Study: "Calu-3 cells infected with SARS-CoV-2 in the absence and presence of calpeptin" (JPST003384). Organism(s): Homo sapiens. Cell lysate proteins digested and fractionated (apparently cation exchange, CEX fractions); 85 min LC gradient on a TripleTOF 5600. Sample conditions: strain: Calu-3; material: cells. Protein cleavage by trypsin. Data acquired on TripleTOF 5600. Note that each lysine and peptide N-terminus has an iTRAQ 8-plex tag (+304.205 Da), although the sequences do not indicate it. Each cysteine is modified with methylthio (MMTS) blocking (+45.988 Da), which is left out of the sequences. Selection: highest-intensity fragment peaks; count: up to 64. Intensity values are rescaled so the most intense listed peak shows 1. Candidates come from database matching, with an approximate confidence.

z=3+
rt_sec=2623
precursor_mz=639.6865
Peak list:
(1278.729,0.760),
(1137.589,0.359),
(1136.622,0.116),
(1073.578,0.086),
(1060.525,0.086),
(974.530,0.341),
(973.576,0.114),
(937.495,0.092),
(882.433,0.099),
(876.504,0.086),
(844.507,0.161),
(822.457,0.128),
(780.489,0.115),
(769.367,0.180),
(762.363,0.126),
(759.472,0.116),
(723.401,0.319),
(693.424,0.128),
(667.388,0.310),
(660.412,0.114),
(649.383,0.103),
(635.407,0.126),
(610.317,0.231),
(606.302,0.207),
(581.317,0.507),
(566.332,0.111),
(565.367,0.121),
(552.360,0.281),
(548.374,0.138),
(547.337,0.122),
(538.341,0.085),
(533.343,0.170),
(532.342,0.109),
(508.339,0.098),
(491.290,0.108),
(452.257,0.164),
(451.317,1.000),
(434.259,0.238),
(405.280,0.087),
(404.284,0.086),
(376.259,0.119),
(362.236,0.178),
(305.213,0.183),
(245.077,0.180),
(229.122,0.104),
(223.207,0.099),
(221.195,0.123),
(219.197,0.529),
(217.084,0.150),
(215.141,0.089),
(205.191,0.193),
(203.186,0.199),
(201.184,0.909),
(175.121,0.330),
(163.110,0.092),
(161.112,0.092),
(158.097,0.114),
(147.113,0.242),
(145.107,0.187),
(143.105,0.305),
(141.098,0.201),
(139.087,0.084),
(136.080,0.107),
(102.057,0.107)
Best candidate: M(ox)TGLVDEAIDTK
Certainty: 99%
Close rivals: nothing close
Modifications: oxidation on M1; Elemental formula: C68[13C]14H141N19[15N]2O28S; Calculated monoisotopic mass: 1916.0386 Da; Error: -0.5 ppm; Taxon: Homo sapiens
Ions assigned: [(451.317, "y1"), (1137.589, "b8"), (723.401, "b4"), (667.388, "y3"), (552.360, "y2"), (610.317, "b3"), (305.213, "intact tag"), (822.457, "b5"), (780.489, "y4"), (649.383, "y3-H2O"), (937.495, "b6"), (1073.578, "b8-CH4SO")]